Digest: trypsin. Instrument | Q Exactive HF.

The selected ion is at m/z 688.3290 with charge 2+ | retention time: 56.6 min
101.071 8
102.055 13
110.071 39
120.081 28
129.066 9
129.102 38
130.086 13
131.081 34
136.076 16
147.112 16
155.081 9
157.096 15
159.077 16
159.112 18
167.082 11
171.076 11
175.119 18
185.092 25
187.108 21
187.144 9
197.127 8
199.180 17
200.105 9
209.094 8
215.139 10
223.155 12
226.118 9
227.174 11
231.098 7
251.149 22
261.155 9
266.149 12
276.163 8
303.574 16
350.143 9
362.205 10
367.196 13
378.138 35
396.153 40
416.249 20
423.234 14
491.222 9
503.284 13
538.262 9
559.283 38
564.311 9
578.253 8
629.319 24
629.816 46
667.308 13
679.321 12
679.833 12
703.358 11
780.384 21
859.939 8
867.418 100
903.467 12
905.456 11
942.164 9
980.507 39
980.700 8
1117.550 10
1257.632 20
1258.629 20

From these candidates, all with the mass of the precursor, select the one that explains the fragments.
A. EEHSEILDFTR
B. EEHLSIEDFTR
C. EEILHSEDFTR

B: EEHLSIEDFTR.

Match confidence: high, 99%
Interpreted peaks: 102.055 [a1], 110.071 [immonium H], 120.081 [immonium F], 175.119 [y1], 223.155 [HL-CO internal], 231.098 [a2], 251.149 [HL internal], 276.163 [y2], 378.138 [b3-H2O], 396.153 [b3], 423.234 [y3], 491.222 [b4-H2O], 538.262 [y4], 559.283 [y9(2+)], 578.253 [b5-H2O], 667.308 [y5], 679.321 [precursor-H2O(2+)], 780.384 [y6], 867.418 [y7], 980.507 [y8], 1117.550 [y9]